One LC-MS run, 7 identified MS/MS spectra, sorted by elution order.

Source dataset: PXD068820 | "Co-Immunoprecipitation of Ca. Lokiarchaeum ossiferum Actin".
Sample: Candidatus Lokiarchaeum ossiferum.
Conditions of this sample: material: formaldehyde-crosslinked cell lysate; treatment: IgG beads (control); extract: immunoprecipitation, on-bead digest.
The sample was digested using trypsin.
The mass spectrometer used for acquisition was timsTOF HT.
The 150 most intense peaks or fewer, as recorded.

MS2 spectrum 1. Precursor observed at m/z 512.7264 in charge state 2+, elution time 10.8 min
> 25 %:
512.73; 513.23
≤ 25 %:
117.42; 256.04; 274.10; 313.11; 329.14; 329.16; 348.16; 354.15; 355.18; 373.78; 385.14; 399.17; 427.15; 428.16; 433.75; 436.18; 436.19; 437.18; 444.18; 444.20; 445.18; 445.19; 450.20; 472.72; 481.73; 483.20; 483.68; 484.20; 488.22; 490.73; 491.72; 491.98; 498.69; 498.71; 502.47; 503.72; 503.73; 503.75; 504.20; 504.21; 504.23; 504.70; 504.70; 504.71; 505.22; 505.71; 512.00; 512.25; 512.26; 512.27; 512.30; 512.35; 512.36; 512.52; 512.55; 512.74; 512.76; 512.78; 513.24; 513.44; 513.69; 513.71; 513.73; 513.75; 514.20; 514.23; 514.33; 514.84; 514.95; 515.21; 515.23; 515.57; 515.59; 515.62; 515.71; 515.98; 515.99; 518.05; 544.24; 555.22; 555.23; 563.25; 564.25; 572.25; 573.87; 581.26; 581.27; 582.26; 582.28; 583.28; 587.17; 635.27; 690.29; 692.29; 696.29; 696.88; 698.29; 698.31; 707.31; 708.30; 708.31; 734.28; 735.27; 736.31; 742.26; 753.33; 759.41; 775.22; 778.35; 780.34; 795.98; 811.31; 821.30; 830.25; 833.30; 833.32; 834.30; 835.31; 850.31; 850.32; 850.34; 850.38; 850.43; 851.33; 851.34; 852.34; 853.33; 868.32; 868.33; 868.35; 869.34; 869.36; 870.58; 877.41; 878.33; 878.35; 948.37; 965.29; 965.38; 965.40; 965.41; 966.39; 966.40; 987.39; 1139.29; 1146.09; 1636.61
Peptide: RGDDAGYDR
Probability: 99%
Error: +1.2 ppm
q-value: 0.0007
Protein match: Proteasome subunit alpha (NEF87_003031, A0ABY6HTK3)
Species: Candidatus Lokiarchaeum
Order not fixed by the main ion series: Y7-D8
What each peak is: 329.16: b3; 427.15: b4-17; 436.19: y3-17; 444.18: b4; 503.72: p-18(2+); 504.21: p-17(2+); 515.23: b5; 555.22: b6-17; 563.25: y5-18; 564.25: y5-18 13C; 572.25: b6; 581.27: y5; 582.28: y5 13C; 583.28: y5 13C2; 696.29: y6; 811.31: y7; 833.30: b8-17; 834.30: b8-17 13C; 850.34: b8; 868.35: y8

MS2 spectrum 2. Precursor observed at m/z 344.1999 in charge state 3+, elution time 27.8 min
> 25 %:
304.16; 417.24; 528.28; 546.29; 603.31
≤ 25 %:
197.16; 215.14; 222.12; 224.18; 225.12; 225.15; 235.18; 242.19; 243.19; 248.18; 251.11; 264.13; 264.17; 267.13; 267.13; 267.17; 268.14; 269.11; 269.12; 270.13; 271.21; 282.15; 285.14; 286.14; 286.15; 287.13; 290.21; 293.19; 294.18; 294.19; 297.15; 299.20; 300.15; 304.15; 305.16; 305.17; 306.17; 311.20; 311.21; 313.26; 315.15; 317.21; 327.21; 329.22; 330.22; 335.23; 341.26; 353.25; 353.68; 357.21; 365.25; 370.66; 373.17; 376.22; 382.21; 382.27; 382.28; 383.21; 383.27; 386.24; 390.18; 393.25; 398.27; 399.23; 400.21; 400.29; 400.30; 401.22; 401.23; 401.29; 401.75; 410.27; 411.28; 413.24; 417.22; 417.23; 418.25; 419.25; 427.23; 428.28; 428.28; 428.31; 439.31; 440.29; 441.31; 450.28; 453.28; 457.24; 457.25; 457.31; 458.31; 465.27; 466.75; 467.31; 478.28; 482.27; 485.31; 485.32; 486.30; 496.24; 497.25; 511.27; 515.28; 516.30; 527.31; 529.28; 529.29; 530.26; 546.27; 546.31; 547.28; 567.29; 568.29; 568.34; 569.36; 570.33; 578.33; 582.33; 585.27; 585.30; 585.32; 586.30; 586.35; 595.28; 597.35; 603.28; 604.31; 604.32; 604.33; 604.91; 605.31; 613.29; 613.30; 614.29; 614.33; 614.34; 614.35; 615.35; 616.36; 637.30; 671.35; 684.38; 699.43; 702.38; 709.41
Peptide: KLSVGELER
Probability: 98%
Error: -3.9 ppm
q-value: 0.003
Protein match: Glutamate dehydrogenase (NEF87_004432, A0ABY6HZ48)
Species: Candidatus Lokiarchaeum
Order not fixed by the main ion series: K1-L2, E8-R9
What each peak is: 224.18: b2-18; 242.19: b2; 282.15: int(GEL-18); 286.15: y2-18; 287.13: y2-17; 300.15: int(GEL); 304.16: y2; 311.21: b3-18; 329.22: b3; 357.21: int(LSVG); 373.17: int(SVGE); 399.23: y3-18; 400.21: y3-17; 400.29: a4; 410.27: b4-18; 417.24: y3; 418.25: y3 13C; 428.28: b4; 457.31: a5; 458.31: a5 13C; 485.31: b5; 528.28: y4-18; 529.28: y4-18 13C; 546.29: y4; 585.30: y5-18; 586.35: a6; 603.31: y5; 604.31: y5 13C; 614.35: b6; 615.35: b6 13C; 702.38: y6

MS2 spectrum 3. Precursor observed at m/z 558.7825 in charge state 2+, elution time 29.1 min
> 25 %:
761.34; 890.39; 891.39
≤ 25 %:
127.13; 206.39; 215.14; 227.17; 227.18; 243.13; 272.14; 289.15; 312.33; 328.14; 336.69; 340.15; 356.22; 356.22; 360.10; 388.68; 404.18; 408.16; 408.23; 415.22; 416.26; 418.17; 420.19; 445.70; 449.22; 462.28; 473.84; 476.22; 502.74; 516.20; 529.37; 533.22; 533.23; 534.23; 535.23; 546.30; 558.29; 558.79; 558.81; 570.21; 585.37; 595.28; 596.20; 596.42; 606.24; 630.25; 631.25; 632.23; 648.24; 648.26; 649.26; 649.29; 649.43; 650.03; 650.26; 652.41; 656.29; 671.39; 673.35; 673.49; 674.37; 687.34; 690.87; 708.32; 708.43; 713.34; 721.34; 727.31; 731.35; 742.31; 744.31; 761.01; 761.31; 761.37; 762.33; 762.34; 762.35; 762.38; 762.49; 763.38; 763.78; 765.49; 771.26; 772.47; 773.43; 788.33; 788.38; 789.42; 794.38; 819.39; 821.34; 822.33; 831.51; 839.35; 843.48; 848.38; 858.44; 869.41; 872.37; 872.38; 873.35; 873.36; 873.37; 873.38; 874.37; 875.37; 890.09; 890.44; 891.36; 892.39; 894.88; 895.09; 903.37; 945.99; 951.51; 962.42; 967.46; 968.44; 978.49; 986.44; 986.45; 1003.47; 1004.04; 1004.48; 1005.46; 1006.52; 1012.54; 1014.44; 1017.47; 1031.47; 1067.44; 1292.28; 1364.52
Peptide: IIEIDEDNR
Probability: 99%
Error: +4.1 ppm
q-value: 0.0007
Protein match: FAD-binding PCMH-type domain-containing protein (NEF87_004856, A0ABY6I174)
Species: Candidatus Lokiarchaeum
Order not fixed by the main ion series: D7-R9
What each peak is: 227.17: b2; 272.14: y2-17; 356.22: b3; 360.10: int(DED); 404.18: y3; 445.70: y7(2+); 516.20: y4-17; 533.23: y4; 534.23: y4 13C; 630.25: y5-18; 648.26: y5; 649.26: y5 13C; 744.31: y6-17; 761.34: y6; 762.34: y6 13C; 872.37: y7-18; 873.36: y7-17; 874.37: y7-17 13C; 890.39: y7; 891.39: y7 13C; 892.39: y7 13C2; 986.44: y8-17; 1003.47: y8; 1004.48: y8 13C

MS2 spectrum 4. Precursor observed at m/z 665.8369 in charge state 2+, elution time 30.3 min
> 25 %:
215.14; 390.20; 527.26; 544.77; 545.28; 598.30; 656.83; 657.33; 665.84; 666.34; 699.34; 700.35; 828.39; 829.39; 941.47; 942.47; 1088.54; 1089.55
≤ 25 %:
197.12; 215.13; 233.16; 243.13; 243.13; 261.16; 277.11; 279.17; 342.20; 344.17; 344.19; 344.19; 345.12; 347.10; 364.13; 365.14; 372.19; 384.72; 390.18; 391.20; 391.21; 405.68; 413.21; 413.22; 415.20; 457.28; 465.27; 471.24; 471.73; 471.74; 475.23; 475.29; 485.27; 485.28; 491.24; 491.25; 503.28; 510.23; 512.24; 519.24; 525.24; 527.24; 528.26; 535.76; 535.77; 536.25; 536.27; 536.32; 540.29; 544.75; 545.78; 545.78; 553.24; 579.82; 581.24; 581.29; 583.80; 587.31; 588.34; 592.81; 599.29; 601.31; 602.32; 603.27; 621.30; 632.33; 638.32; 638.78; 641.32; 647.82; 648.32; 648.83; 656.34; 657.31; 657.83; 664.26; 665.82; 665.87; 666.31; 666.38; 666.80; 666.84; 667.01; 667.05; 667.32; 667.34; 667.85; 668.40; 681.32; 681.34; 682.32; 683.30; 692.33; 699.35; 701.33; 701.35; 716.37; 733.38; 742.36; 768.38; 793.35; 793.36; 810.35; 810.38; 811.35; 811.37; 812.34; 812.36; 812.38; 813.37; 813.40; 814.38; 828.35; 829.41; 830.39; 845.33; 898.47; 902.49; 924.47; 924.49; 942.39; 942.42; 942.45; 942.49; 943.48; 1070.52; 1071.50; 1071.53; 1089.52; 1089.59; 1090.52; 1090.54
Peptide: EIFLETANHEK
Probability: 99%
Error: +2.1 ppm
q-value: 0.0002
Protein match: Ferritin-like diiron domain-containing protein (NEF87_002171, A0ABY6HTK6)
Species: Candidatus Lokiarchaeum
Order not fixed by the main ion series: H9-K11
What each peak is: 215.14: a2; 243.13: b2; 261.16: int(IF); 372.19: b3-18; 390.20: b3; 391.20: b3 13C; 413.22: y3; 471.24: y8(2+); 471.74: y8(2+) 13C; 485.27: b4-18; 491.25: int(FLET); 510.23: y4-17; 527.26: y4; 528.26: y4 13C; 535.77: y9-18(2+); 536.25: y9-17(2+); 544.77: y9(2+); 545.28: y9(2+) 13C; 545.78: y9(2+) 13C2; 592.81: y10-17(2+); 598.30: y5; 601.31: y10(2+); 632.33: b5; 656.83: p-18(2+); 657.33: p-18(2+) 13C; 657.83: p-18(2+) 13C2; 665.84: p(2+); 666.34: p(2+) 13C; 666.84: p(2+) 13C2; 681.34: y6-18; 682.32: y6-17; 699.34: y6; 700.35: y6 13C; 701.35: y6 13C2; 733.38: b6; 810.38: y7-18; 811.35: y7-17; 812.36: y7-17 13C; 828.39: y7; 829.39: y7 13C; 830.39: y7 13C2; 941.47: y8; 1070.52: y9-18; 1071.50: y9-17; 1088.54: y9; 1089.55: y9 13C; 1090.54: y9 13C2

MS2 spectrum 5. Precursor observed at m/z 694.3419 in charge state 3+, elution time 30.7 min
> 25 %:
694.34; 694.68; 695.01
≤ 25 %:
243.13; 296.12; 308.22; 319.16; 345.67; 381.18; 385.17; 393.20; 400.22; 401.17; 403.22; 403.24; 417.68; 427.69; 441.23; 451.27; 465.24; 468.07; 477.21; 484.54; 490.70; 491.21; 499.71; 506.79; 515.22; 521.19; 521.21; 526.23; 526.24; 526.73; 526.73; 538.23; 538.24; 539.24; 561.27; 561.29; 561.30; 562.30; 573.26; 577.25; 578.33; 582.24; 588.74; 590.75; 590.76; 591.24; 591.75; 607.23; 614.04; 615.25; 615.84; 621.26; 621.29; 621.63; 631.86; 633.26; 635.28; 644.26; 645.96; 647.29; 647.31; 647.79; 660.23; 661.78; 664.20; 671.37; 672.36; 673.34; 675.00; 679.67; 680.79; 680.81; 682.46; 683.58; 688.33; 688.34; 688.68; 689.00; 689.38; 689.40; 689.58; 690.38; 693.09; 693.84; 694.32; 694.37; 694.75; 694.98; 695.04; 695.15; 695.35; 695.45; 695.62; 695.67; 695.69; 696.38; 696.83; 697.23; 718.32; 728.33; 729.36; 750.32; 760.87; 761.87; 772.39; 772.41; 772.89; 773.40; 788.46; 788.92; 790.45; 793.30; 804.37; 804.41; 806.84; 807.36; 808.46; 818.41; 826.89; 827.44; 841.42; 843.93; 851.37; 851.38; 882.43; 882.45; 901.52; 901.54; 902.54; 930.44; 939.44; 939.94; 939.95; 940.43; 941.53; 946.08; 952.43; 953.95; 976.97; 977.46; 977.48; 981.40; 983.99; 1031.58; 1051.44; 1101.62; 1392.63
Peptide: RDEHPTDEAELVKLEDGK
Probability: 99%
Error: -1.6 ppm
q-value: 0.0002
Protein match: MobA-like NTP transferase domain-containing protein (NEF87_004220, A0ABY6HWM5)
Species: Candidatus Lokiarchaeum
Order not fixed by the main ion series: R1-H4, L14-E15, G17-K18
What each peak is: 243.13: int(EL); 319.16: y3; 451.27: y8(2+); 490.70: b8(2+); 491.21: b8(2+) 13C; 506.79: y9-18(2+); 521.21: b4-17; 526.23: b9(2+); 526.73: b9(2+) 13C; 526.73: b9(2+) 13C; 538.24: b4; 539.24: b4 13C; 561.29: y5; 582.24: b10-17(2+); 590.75: b10(2+); 591.24: b10(2+) 13C; 615.84: y11(2+); 635.28: b5; 647.29: b11(2+); 647.79: b11(2+) 13C; 671.37: y6-18; 672.36: y6-17; 673.34: y12(2+); 688.34: p-18(3+); 688.68: p-17(3+); 689.38: y6; 690.38: y6 13C; 694.34: p(3+); 694.68: p(3+) 13C; 695.01: p(3+) 13C2; 695.35: p(3+) 13C3; 696.83: b12(2+); 718.32: b6-18; 760.87: b13(2+); 772.39: y14(2+); 772.89: y14(2+) 13C; 773.40: y14(2+) 13C2; 788.46: y7; 851.37: b7; 901.54: y8; 930.44: b16-18(2+); 939.44: b16(2+); 939.94: b16(2+) 13C; 939.95: b16(2+) 13C; 953.95: y17-18(2+); 1051.44: b9; 1101.62: y10; 1392.63: b12

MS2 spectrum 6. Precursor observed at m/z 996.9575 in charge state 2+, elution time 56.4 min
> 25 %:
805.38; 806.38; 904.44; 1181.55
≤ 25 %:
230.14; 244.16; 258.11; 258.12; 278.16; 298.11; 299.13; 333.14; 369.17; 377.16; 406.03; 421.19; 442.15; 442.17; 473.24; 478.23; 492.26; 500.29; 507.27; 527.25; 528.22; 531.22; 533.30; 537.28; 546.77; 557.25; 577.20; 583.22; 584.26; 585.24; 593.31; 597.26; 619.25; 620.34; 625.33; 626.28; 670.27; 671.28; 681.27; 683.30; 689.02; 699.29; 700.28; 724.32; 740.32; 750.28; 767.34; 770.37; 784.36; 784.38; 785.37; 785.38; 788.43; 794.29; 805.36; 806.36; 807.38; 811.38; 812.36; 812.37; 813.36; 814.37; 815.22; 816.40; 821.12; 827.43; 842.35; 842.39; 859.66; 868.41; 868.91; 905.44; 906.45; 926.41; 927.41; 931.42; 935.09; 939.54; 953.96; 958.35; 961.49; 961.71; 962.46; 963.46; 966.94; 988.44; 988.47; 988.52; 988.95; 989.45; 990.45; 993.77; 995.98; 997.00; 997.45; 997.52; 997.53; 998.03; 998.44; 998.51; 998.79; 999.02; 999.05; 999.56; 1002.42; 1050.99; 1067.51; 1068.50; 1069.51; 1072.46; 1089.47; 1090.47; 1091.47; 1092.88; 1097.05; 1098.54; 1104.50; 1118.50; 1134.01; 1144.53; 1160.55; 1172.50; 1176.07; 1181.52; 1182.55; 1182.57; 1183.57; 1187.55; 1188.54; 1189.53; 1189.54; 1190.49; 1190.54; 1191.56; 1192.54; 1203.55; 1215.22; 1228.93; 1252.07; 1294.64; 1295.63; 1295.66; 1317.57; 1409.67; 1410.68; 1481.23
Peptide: AWYYDINYVPDSDLMK
Probability: 99%
Error: +1.5 ppm
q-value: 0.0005
Protein match: VCBS repeat-containing protein (NEF87_004126, A0ABY6HWT4)
Species: Candidatus Lokiarchaeum
Order not fixed by the main ion series: A1-W2, P10-D11, S12-L14, M15-K16
What each peak is: 258.12: b2; 278.16: y2; 421.19: b3; 584.26: b4; 593.31: y5; 671.28: a5; 681.27: b5-18; 699.29: b5; 784.36: a6; 785.37: a6 13C; 805.38: y7; 806.38: y7 13C; 812.36: b6; 868.41: y14(2+); 868.91: y14(2+) 13C; 904.44: y8; 905.44: y8 13C; 906.45: y8 13C2; 926.41: b7; 927.41: b7 13C; 988.44: p-17(2+); 988.95: p-17(2+) 13C; 989.45: p-17(2+) 13C2; 1067.51: y9; 1072.46: b8-17; 1089.47: b8; 1090.47: b8 13C; 1160.55: a9; 1181.55: y10; 1182.55: y10 13C; 1188.54: b9; 1189.54: b9 13C; 1190.54: b9 13C2; 1294.64: y11; 1295.63: y11 13C; 1409.67: y12

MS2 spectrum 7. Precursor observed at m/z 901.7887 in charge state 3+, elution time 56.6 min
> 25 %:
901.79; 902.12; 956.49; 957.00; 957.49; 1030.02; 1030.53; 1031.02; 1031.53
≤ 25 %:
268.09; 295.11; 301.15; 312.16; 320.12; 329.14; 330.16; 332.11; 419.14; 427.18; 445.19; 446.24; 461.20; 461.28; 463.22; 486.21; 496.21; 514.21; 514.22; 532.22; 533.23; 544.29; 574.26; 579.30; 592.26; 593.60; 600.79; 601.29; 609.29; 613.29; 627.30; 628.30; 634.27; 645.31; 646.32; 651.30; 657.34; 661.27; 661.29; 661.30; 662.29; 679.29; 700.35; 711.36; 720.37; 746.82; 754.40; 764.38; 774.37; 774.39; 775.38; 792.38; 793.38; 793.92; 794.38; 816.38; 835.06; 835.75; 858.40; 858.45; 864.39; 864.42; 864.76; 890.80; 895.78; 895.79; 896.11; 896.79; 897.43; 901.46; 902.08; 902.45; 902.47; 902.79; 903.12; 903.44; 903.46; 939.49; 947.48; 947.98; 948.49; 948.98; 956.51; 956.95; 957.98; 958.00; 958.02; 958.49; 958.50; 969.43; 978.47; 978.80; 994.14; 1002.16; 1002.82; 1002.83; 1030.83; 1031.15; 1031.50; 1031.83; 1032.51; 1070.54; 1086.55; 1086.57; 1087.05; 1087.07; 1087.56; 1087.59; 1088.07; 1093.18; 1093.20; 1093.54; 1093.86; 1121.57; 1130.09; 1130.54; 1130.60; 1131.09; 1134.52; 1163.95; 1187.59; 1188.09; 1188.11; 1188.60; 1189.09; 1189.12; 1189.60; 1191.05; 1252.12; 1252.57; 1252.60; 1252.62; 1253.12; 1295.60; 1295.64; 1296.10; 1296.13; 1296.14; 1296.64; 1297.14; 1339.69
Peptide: ISEDSLFPTQFVHDGFIISHSAQK
Probability: 90%
Error: +3.8 ppm
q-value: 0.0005
Protein match: Pyruvate synthase subunit PorA (NEF87_002874, A0ABY6HVV1)
Species: Candidatus Lokiarchaeum
Order not fixed by the main ion series: P8-V12, H13-D14, G15-I18, S19-K24
What each peak is: 312.16: b3-18; 330.16: b3; 332.11: int(SED); 419.14: int(SEDS); 427.18: b4-18; 445.19: b4; 463.22: int(DSLF); 514.21: b5-18; 532.22: b5; 533.23: b5 13C; 544.29: y10(2+); 627.30: b6-18; 645.31: b6; 646.32: b6 13C; 657.34: y6; 711.36: y13-17(2+); 774.37: b7-18; 775.38: b7-18 13C; 792.38: b7; 793.38: b7 13C; 794.38: b7 13C2; 895.79: p-18(3+); 896.11: p-17(3+); 901.79: p(3+); 902.12: p(3+) 13C; 902.45: p(3+) 13C2; 902.79: p(3+) 13C3; 947.48: y17-18(2+); 947.98: y17-17(2+); 948.49: y17-17(2+) 13C; 948.98: y17-17(2+) 13C2; 956.49: y17(2+); 957.00: y17(2+) 13C; 957.49: y17(2+) 13C2; 958.00: y17(2+) 13C3; 1030.02: y18(2+); 1030.53: y18(2+) 13C; 1031.02: y18(2+) 13C2; 1031.53: y18(2+) 13C3; 1086.57: y19(2+); 1087.07: y19(2+) 13C; 1121.57: y20-17(2+); 1130.09: y20(2+); 1130.60: y20(2+) 13C; 1131.09: y20(2+) 13C2; 1187.59: y21(2+); 1188.09: y21(2+) 13C; 1252.12: y22(2+); 1252.62: y22(2+) 13C; 1253.12: y22(2+) 13C2; 1295.64: y23(2+); 1296.13: y23(2+) 13C; 1296.14: y23(2+) 13C; 1296.64: y23(2+) 13C2; 1297.14: y23(2+) 13C3; 1339.69: y12